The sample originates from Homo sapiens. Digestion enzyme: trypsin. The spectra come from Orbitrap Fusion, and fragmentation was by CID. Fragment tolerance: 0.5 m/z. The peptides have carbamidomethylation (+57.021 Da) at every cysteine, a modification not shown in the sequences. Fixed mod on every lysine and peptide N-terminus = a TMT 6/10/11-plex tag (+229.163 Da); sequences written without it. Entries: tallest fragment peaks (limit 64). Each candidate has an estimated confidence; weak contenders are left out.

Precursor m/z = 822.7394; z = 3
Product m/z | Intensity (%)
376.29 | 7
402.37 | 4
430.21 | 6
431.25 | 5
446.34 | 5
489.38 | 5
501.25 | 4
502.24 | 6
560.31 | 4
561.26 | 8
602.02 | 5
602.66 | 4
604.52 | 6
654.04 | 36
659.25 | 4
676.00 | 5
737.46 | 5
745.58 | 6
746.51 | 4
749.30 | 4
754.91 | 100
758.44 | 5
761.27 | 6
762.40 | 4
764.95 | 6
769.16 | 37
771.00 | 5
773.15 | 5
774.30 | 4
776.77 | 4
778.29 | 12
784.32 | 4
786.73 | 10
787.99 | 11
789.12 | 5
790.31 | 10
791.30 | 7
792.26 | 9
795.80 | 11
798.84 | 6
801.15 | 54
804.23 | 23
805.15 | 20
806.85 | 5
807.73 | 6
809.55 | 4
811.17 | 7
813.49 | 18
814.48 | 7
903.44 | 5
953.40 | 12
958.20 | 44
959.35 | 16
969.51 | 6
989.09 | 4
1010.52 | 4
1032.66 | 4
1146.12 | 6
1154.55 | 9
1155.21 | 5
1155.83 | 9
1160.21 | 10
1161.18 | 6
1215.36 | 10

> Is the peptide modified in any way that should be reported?
The answer is no.

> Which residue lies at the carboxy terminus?
Arginine [R].

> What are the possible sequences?
TDDKICDSDPAQMENIR
Posterior probability: 95%

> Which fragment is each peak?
{"y6": 790.31, "y8": 958.20, "y10": 1160.21, "y14++": 953.40, "b3": 561.26, "b7++": 654.04, "b9++": 754.91, "y8 isotope": 959.35, "y10 isotope": 1161.18}

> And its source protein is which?
Adhesion G protein-coupled receptor L3 (ADGRL3, Q9HAR2), residues 61 to 77.

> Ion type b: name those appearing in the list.
b3, b7 and b9.

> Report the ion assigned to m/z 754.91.
You are looking at b9++ at m/z 754.91, which corresponds to the first 9 residues (TDDKICDSD), charge 2+.